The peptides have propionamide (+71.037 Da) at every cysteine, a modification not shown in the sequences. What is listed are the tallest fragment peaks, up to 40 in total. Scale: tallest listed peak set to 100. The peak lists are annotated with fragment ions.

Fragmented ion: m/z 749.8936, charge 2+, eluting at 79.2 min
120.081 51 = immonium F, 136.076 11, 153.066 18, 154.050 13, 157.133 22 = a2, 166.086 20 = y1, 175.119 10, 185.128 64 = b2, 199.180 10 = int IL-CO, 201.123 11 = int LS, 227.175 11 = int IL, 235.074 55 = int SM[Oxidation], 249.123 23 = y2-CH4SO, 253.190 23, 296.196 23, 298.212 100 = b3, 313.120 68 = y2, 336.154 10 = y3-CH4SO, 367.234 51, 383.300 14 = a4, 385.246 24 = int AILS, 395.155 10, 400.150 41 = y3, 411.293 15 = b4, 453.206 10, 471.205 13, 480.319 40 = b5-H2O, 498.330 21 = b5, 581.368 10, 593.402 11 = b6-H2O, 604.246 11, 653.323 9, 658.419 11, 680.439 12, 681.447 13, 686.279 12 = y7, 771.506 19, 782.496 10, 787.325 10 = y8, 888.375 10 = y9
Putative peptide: LAILSLTTGGTASM[Oxidation]F (0.99)
Modifications: oxidation on M14
Molecular formula: C66H111N15O22S
Calculated mass: 1497.7749 Da
Mass error: -1.5 ppm
Backbone bonds with an ion: 10 of 14
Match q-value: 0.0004
Protein match: Ribosyldihydronicotinamide dehydrogenase [quinone] (NQO2, Q3SZT2)
Position in protein: 142-156
Organism: Bos taurus
Residues whose order the peaks leave open: L1-A2, G9-A12

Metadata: The sample was sourced from Bos taurus. The sample: strain: German Holstein; material: kidney cortex and medulla; medium: total mixed ration, 15% crude protein. Enzyme: trypsin. The instrument used was Q Exactive HF.